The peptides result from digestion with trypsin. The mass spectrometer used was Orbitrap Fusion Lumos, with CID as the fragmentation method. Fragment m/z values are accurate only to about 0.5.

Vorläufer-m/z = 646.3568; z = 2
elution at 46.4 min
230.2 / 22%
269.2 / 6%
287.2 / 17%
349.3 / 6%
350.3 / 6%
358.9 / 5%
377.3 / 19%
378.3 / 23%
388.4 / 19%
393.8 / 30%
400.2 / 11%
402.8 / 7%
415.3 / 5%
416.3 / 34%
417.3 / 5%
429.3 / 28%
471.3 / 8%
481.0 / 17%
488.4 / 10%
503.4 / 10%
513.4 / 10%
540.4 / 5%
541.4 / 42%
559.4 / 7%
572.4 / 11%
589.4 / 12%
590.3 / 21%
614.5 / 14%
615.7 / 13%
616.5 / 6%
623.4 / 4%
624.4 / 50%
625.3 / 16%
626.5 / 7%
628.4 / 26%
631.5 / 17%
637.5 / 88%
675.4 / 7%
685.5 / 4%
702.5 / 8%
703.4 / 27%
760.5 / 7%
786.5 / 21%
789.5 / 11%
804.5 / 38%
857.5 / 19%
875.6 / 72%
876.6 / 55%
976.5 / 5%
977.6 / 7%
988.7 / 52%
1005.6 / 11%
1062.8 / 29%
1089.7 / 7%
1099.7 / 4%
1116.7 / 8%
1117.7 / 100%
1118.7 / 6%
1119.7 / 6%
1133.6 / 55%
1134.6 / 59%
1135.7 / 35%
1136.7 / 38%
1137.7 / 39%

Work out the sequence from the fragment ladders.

From precursor m/z 646.3568 and charge 2+, the neutral mass comes to 1290.699 Da.

Reading from the C-terminal end, the y series starts at water plus a proton (19.018):
y(n) 417.3: +398.3 = residues not identified by this step
y(n) 488.4: +71.1 = A
y(n) 589.4: +101.0 = T
y(n) 702.5: +113.1 = L/I
y(n) 789.5: +87.0 = S
y(n) 876.6: +87.1 = S
y(n) 1005.6: +129.0 = E
Mass difference, last y ion to MH+: 286.1 = G with the terminal +229.16

From the N-terminus, the b series, with one proton (1.007) as its origin:
b(n) 416.3: +415.3 = a gap, perhaps W, or A + D, or E + G, or S + V, after taking off the terminal +229.16
b(n) 503.4: +87.1 = S
b(n) 590.3: +86.9 = S
b(n) 703.4: +113.1 = L/I
b(n) 804.5: +101.1 = T
b(n) 875.6: +71.1 = A
b(n) 988.7: +113.1 = L/I
b(n) 1117.7: +129.0 = E
From the last b ion to the whole peptide (MH+ - H2O): 156.0 = R

The peptide in the match is [+229.1629]-GESSLTALER, at 1290.698 Da by calculation. The steps do not tell L from I, so the letters chosen there are not shown by the ladders.

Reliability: 99%
What each peak is: y3 at 417.3, y4 at 488.4, y5 at 589.4, y6 at 702.5, y7 at 789.5, y8 at 876.6, y9 at 1005.6, b2 at 416.3, b3 at 503.4, b4 at 590.3, b5 at 703.4, b6 at 804.5, b7 at 875.6, b8 at 988.7, b9 at 1117.7, y3-NH3 at 400.2, y4-NH3 at 471.3, b6-H2O at 786.5, b7-H2O at 857.5, b9-H2O at 1099.7, a2 at 388.4, a5 at 675.4, a9 at 1089.7, b1 or y2-NH3 at 287.2, b4-H2O or y5-NH3 at 572.4, precursor-H2O++ at 637.5, b9 isotope at 1118.7